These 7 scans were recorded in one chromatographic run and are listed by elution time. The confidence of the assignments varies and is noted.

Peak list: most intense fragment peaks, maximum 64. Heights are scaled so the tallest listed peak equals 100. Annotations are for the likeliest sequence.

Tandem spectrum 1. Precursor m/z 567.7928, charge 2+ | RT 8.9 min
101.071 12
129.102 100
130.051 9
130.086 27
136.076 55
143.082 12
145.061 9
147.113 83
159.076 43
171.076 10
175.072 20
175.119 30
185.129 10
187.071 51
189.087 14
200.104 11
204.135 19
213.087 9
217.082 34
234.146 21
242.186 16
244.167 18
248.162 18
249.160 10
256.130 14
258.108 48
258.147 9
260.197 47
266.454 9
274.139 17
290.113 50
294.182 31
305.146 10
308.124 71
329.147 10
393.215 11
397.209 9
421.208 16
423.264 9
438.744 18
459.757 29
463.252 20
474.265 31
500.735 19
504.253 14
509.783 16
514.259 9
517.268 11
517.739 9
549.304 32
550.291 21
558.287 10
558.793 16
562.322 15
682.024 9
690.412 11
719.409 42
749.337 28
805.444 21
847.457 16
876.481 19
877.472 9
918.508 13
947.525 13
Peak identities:
- 101.071: imm. Q
- 129.102: y1-H2O
- 130.086: y1-NH3
- 147.113: y1
- 159.076: a2
- 187.071: b2
- 248.162: y2
- 258.108: b3
- 329.147: b4
- 438.744: y8++
- 463.252: y4
- 474.265: y9++
- 509.783: y10++
- 558.287: prec-H2O++
- 558.793: prec-H2O++ M+1
- 562.322: y5
- 690.412: y6
- 805.444: y7
- 876.481: y8
- 947.525: y9
First choice: DAAADKVSQTK via the M+1 peak
How sure: 0.99
Modified residues: none | Observed mass: 1133.571 Da (M+1 peak)

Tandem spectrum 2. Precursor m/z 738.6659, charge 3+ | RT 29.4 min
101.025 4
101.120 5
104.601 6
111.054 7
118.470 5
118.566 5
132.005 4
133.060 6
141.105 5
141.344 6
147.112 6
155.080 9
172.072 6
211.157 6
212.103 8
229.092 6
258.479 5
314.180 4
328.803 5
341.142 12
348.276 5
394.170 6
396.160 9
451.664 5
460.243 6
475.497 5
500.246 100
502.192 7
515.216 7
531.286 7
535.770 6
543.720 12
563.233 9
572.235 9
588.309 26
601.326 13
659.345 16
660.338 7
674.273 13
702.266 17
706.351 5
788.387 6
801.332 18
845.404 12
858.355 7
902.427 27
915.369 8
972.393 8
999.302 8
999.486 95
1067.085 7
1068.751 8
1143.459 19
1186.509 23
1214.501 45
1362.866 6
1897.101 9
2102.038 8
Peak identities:
- 147.112: y1
- 155.080: int PG
- 172.072: int GGG
- 212.103: int PGG
- 229.092: int GGGG
- 314.180: y4-H2O
- 341.142: int PGGE
- 460.243: y6
- 500.246: y13++
- 502.192: b4
- 515.216: b11++
- 531.286: y7
- 535.770: y14++
- 543.720: b12++
- 563.233: b13-H2O++
- 572.235: b13++
- 588.309: y8
- 659.345: y9
- 674.273: a6
- 702.266: b6
- 788.387: y10
- 801.332: b7
- 845.404: y11
- 858.355: b8
- 902.427: y12
- 915.369: b9
- 972.393: b10
- 999.486: y13
- 1143.459: b13
- 1186.509: a14
- 1214.501: b14
First choice: DRDDAEVGGGGGGAPGGEAGAGAGGAK via the M+1 peak
How sure: 0.99
Modified residues: none | Observed mass: 2212.976 Da (M+1 peak)

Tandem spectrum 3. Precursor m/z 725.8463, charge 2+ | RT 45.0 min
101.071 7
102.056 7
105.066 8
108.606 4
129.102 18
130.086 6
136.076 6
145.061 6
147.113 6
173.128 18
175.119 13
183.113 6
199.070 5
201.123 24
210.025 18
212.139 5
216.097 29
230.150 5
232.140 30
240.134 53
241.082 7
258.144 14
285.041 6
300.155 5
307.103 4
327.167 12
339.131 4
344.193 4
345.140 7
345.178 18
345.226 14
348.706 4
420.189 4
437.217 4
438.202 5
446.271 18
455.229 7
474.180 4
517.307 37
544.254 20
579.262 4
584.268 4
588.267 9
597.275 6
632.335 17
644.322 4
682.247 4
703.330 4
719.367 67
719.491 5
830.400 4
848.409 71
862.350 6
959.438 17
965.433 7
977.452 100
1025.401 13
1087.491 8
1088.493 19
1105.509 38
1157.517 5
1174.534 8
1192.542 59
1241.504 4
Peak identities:
- 101.071: imm. Q
- 102.056: imm. E
- 145.061: b2
- 173.128: int SL-CO
- 175.119: y1
- 183.113: int SL-H2O
- 201.123: int SL
- 216.097: int SQ
- 230.150: a3
- 232.140: y2
- 240.134: b3-H2O
- 258.144: b3
- 327.167: b4-H2O
- 345.140: int SQE
- 345.178: b4
- 345.226: y3
- 446.271: y4
- 474.180: int SQEE
- 517.307: y5
- 544.254: y10-H2O++
- 584.268: b6-H2O
- 588.267: y11-NH3++
- 632.335: y6
- 719.367: y7
- 830.400: y8-H2O
- 848.409: y8
- 959.438: y9-H2O
- 977.452: y9
- 1087.491: y10-H2O
- 1088.493: y10-NH3
- 1105.509: y10
- 1174.534: y11-H2O
- 1192.542: y11
First choice: GSLSQEESDATLGR via the M+1 peak
How sure: 0.99
Modified residues: none | Observed mass: 1449.678 Da (M+1 peak)

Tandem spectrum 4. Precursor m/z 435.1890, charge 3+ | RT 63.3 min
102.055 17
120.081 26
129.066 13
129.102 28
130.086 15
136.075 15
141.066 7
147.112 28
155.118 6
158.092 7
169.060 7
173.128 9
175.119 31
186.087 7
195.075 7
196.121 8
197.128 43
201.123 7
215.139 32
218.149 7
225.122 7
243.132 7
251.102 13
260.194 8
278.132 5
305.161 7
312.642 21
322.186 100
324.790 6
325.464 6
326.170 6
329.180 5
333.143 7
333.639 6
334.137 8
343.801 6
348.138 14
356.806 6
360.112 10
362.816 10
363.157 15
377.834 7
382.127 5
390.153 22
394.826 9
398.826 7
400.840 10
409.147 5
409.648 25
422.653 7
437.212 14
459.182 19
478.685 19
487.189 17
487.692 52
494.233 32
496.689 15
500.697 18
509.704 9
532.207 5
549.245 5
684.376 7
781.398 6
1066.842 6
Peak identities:
- 102.055: imm. E
- 129.102: y1-H2O
- 130.086: y1-NH3
- 136.075: imm. Y
- 147.112: y1
- 201.123: y2-NH3
- 218.149: y2
- 329.180: y3-H2O
- 333.639: y6++
- 494.233: y4
First choice: C[Carbamidomethyl]EAYIDGM[Oxidation]EAK via the M+1 peak
How sure: 0.40
Alternatives: none of these (confidence 0.60)
Observed mass: 1302.545 Da (M+1 peak)

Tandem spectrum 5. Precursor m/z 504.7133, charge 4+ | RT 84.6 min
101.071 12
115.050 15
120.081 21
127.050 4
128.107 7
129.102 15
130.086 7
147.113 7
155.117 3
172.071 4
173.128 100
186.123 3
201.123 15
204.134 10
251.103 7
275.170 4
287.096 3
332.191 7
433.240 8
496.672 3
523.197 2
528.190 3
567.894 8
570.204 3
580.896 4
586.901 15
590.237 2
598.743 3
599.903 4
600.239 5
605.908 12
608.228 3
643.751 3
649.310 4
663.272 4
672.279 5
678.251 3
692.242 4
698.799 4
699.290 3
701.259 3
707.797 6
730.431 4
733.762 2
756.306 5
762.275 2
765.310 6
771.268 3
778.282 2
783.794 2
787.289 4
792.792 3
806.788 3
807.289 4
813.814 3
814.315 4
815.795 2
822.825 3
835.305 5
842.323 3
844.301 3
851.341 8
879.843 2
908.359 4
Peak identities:
- 115.050: int GG
- 120.081: imm. F
- 129.102: y1-H2O
- 130.086: y1-NH3
- 147.113: y1
- 172.071: int GGG
- 173.128: a2
- 186.123: y2-H2O
- 201.123: b2
- 204.134: y2
- 275.170: y3
- 287.096: int GGGD
- 332.191: y4
- 433.240: y5
- 590.237: y11-NH3++
- 598.743: y11++
- 663.272: y12-H2O++
- 672.279: y12++
- 698.799: y13-H2O++
- 699.290: y13-NH3++
- 707.797: y13++
- 756.306: y14-H2O++
- 765.310: y14++
- 813.814: y15-H2O++
- 814.315: y15-NH3++
- 822.825: y15++
- 842.323: y16-H2O++
- 851.341: y16++
- 879.843: y17++
- 908.359: y18++
First choice: TVGGGDDAFNTFFSETGAGK with a calcium ion in place of two protons (+37.947 Da) (unlocalised)
How sure: 0.90
Observed mass: 2014.824 Da

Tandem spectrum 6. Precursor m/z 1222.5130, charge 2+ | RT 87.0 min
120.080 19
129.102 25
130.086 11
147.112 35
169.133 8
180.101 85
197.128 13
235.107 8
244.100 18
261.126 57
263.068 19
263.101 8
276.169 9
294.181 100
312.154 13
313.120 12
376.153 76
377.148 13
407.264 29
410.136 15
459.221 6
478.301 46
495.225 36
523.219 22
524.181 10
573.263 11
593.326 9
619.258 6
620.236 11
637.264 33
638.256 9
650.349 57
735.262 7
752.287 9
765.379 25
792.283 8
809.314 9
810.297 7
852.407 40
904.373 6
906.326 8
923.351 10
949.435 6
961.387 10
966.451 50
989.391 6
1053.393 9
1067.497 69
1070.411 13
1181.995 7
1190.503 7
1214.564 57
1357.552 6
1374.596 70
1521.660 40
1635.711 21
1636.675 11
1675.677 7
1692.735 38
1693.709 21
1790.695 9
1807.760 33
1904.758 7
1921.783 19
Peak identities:
- 120.080: imm. F
- 129.102: y1-H2O
- 130.086: y1-NH3
- 147.112: y1
- 197.128: b2-CH4SO
- 235.107: int DF-CO
- 261.126: b2
- 263.068: int M[Oxidation]D
- 263.101: int DF
- 276.169: y2-H2O
- 294.181: y2
- 312.154: b3-CH4SO
- 376.153: b3
- 407.264: y3
- 410.136: int M[Oxidation]DF
- 459.221: b4-CH4SO
- 478.301: y4
- 495.225: a4
- 523.219: b4
- 524.181: int M[Oxidation]DFN
- 573.263: b5-CH4SO
- 593.326: y5
- 619.258: b5-H2O
- 620.236: b5-NH3
- 637.264: b5
- 650.349: y6
- 735.262: b6-NH3
- 752.287: b6
- 765.379: y7
- 792.283: b7-NH3
- 809.314: b7
- 852.407: y8
- 904.373: y16++
- 906.326: b8-NH3
- 923.351: b8
- 949.435: y9-NH3
- 966.451: y9
- 1053.393: b9-NH3
- 1067.497: y10
- 1070.411: b9
- 1190.503: prec-CH4SO++
- 1214.564: y11
- 1374.596: y12
- 1521.660: y13
- 1635.711: y14
- 1692.735: y15
- 1807.760: y16
- 1904.758: y17-NH3
- 1921.783: y17
First choice: LM[Oxidation]DFNN[Deamidated]GNFC[Carbamidomethyl]FTNSDGDAIFK
How sure: 0.98
Modified residues: oxidation on M2, deamidation on N6 and carbamidomethylation on C10 | Mass error: +0.7 ppm | Observed mass: 2443.011 Da

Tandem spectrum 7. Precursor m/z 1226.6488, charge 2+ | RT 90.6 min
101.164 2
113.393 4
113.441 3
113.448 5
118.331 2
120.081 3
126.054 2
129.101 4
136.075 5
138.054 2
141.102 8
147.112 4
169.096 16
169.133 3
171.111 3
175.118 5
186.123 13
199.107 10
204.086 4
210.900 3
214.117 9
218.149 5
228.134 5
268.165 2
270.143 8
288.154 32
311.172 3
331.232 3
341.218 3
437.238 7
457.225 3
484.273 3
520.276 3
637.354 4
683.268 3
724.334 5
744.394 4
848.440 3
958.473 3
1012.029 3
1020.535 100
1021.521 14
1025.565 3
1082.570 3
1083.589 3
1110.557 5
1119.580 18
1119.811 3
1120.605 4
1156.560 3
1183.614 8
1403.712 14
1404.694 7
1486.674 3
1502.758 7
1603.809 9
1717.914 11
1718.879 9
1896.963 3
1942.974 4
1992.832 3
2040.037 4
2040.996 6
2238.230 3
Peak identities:
- 129.101: y1-H2O
- 136.075: imm. Y
- 141.102: int PA-CO
- 147.112: y1
- 169.096: int PA
- 171.111: int PT-CO
- 186.123: a2
- 199.107: int PT
- 214.117: b2
- 218.149: y2
- 311.172: b3
- 331.232: y3
- 437.238: int PPEI
- 637.354: int PPEITV
- 744.394: y6
- 848.440: b8
- 1012.029: y19-NH3++
- 1020.535: y19++
- 1025.565: y9
- 1082.570: y10
- 1110.557: y21-H2O++
- 1119.580: y21++
- 1183.614: y11
- 1403.712: y13
- 1502.758: y14
- 1603.809: y15
- 1942.974: y18
- 2040.037: y19
First choice: NVPTPPEITVGYTGPALSYYIAK via the M+1 peak
How sure: 0.99
Modified residues: none | Observed mass: 2451.283 Da (M+1 peak)

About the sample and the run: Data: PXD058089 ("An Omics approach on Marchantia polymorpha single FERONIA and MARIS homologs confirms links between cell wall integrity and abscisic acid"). Organism(s): Marchantia polymorpha. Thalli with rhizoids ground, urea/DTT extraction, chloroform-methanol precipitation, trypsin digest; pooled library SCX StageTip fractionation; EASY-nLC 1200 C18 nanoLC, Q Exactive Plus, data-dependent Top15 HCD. Recorded for this sample: run type: fraction series; material: thallus with rhizoids; pooled conditions: Tak-1, Tak-2, Mpfer-1, Mpmri-1; extract: strong cation exchange fractionation; fraction: SCX fraction 5. Protein digestion was performed with trypsin. Acquired on Q Exactive Plus with HCD.